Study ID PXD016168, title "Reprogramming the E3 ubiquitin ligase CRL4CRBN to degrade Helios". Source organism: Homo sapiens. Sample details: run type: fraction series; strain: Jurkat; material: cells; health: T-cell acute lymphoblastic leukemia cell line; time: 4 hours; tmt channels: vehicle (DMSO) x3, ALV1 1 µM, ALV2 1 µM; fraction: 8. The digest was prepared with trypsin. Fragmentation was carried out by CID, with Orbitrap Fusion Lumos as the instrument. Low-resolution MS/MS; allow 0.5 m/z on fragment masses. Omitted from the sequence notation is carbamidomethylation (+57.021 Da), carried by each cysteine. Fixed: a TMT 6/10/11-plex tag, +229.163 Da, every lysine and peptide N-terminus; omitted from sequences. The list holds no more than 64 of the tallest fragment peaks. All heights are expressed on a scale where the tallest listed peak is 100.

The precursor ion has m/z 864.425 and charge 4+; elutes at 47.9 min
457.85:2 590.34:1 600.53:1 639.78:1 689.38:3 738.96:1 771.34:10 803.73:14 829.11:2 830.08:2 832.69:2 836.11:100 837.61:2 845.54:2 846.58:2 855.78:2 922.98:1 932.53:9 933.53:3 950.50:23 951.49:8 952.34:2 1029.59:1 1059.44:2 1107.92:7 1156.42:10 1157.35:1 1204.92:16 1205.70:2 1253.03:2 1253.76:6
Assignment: CEAVSSSPPPPPCAQNPLHPSPSHSACK
How sure: very likely
Modified residues: only the fixed ones
Explained intensity: 86%
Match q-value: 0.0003
Source protein: Homeobox protein Hox-B4 (HOXB4, P17483)
Organism: Homo sapiens
Precursor neutral mass: 3453.671 Da
Residues the ladder does not order: C1-V4, P12-K28
Assigned peaks: [(1059.44, "y17^2"), (1107.92, "y18^2"), (1156.42, "y19^2"), (771.34, "y19^3"), (1204.92, "y20^2"), (803.73, "y20^3"), (1253.03, "y21^2"), (836.11, "y21^3"), (689.38, "b4"), (950.50, "b7"), (932.53, "b7-H2O"), (933.53, "b7-H2O iso1"), (951.49, "b7 iso1")]